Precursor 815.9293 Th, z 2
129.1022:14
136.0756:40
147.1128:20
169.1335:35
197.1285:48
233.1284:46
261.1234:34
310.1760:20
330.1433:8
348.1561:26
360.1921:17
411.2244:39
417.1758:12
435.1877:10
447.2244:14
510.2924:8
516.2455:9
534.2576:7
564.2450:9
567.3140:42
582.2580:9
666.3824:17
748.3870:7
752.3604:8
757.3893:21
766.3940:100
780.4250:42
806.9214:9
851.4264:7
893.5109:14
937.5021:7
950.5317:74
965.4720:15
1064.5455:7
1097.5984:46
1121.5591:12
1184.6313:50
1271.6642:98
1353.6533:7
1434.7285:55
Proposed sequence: VPYSSFGINVGVTYK
Estimated confidence: 0.99
PTMs: none; Elemental formula: C77H115N17O22; Mass error: +2.3 ppm; Intensity explained: 95%; Bonds covered: 14 of 14; Source protein: Outer membrane protein beta-barrel domain-containing protein (Celly_2043, F0RDV4); Position in protein: 265-279; Protein's organism: Cellulophaga lytica; Residues the ladder does not order: none
Assignments: [(147.1128, "y1"), (310.1760, "y2"), (411.2244, "y3"), (510.2924, "y4"), (567.3140, "y5"), (666.3824, "y6"), (780.4250, "y7"), (893.5109, "y8"), (950.5317, "y9"), (1097.5984, "y10"), (1184.6313, "y11"), (1271.6642, "y12"), (1434.7285, "y13"), (766.3940, "y14++"), (197.1285, "b2"), (360.1921, "b3"), (447.2244, "b4"), (534.2576, "b5"), (851.4264, "b8"), (965.4720, "b9"), (1064.5455, "b10"), (1121.5591, "b11"), (129.1022, "y1-H2O"), (757.3893, "y14-H2O++"), (516.2455, "b5-H2O"), (169.1335, "a2"), (806.9214, "precursor-H2O++"), (233.1284, "int PY-CO"), (261.1234, "int PY"), (330.1433, "int PYS-H2O"), (348.1561, "int PYS"), (435.1877, "int PYSS"), (582.2580, "int PYSSF"), (136.0756, "imm(Y)")]

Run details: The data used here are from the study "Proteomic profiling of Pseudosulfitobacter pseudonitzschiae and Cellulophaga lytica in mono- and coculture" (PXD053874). Organisms in this study: Cellulophaga lytica and Pseudosulfitobacter pseudonitzschiae. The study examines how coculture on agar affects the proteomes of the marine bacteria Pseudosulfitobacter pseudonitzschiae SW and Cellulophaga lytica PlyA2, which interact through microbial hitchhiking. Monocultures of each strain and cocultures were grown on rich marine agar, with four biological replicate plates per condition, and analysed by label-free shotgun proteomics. The sample: material: cells from agar colonies; medium: RMAR agar (1.2% agar). The peptides result from digestion with trypsin. Mass spectrometer: Orbitrap Exploris 480. Fragmentation method: HCD.